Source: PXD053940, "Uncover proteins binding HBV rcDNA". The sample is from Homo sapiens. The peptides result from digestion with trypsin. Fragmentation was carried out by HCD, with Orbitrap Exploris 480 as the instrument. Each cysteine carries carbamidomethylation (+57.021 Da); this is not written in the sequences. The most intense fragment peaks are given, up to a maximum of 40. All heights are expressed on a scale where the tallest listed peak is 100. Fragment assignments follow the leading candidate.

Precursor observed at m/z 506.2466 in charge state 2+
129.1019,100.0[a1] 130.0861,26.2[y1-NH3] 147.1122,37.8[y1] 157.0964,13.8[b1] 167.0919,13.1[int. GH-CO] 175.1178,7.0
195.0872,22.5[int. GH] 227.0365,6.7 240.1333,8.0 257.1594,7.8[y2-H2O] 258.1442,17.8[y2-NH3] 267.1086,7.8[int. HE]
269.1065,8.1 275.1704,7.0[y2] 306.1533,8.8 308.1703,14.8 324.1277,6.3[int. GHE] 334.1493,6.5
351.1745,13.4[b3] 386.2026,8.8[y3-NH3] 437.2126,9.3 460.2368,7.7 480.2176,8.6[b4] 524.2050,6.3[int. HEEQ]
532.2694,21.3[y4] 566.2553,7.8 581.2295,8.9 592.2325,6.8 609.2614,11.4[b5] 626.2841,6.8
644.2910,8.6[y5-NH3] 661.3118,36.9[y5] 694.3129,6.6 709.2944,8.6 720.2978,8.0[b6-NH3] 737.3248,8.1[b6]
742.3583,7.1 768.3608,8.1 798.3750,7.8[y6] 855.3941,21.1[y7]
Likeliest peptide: [Carbamyl]-LGHEEQQK, fairly confident
Chemical formula: C41H66N14O16; Calculated mass: 1010.4781 Da; Error: +0.5 ppm; Matched intensity: 75%; Cleavages seen: 7 of 7; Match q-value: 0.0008; Species: Homo sapiens; Precursor neutral mass: 1010.479 Da; Order taken from the database: none